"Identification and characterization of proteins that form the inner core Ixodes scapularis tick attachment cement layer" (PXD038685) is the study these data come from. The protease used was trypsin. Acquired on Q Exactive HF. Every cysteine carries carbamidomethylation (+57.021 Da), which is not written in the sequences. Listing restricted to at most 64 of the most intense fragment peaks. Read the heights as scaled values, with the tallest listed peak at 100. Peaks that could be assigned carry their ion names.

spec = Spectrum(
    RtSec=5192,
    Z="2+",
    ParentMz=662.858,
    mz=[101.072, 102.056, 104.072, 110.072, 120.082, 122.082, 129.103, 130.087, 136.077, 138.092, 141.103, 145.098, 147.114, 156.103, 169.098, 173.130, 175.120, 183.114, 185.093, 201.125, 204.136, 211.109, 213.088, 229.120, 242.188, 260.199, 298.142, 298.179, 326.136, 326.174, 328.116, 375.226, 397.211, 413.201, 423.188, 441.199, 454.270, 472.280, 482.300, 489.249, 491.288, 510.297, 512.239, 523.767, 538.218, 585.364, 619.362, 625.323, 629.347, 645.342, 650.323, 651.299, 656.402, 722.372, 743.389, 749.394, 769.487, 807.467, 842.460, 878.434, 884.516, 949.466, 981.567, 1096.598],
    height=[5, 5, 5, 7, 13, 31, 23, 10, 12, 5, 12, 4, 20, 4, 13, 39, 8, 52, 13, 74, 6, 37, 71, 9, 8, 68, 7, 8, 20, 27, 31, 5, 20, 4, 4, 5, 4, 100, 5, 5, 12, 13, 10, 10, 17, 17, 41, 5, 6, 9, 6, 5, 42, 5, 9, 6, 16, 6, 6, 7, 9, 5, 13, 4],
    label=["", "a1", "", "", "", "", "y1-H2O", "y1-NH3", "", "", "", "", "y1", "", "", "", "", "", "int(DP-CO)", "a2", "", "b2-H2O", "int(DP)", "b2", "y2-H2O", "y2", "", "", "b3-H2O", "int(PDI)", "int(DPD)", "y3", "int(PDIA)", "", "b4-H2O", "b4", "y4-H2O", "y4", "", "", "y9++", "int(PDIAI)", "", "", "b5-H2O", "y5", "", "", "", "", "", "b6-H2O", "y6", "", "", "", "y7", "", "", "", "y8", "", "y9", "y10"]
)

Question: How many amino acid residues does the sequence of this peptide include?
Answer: 12 amino acid residues.

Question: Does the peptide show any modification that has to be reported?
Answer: No modifications to list.

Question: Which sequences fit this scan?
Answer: EVDPDIAIPDIK - 99%
Probably co-isolated: RPFLNGGVTPAEVDTMVGK [z=3] - y2 204.136; y6 650.323; y7 749.394; y8 878.434; y9 949.466